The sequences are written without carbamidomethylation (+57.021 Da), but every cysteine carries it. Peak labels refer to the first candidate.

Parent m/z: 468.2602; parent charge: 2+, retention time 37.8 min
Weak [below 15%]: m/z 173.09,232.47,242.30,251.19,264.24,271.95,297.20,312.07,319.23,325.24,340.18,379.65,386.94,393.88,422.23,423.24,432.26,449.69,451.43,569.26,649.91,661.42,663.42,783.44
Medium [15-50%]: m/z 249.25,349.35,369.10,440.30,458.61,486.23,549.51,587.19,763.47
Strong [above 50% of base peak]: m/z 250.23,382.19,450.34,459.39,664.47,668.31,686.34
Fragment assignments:
  173.09 b2
  250.23 y2
  349.35 y3
  369.10 b4-H2O
  382.19 y7^2+
  432.26 y4-H2O
  450.34 y4
  451.43 y4 isotope
  459.39 precursor-H2O^2+
  486.23 b5
  549.51 y5
  569.26 b6-H2O
  587.19 b6
  664.47 y6
  668.31 b7-H2O
  686.34 b7
  763.47 y7
  783.44 b8
Suggested sequence: GDVDVTVPK(+6)
Assignment confidence: near certain, 99%
Precursor error: -0.9 ppm
Cleavages seen: 7 of 8
Organism: Mus musculus
Neutral mass: 934.506 Da

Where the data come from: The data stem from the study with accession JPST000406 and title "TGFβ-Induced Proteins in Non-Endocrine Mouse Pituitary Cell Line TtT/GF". The sample analysed here came from Mus musculus. Recorded for this sample: strain: TtT/GF; material: cultured cells; silac mix: vehicle (light) and SB431542 TGFβ receptor I inhibitor (heavy); fraction: fraction 1. Proteins were cut into peptides with trypsin. Instrument for these spectra: LTQ Orbitrap. Fragment tolerance: 0.5 m/z.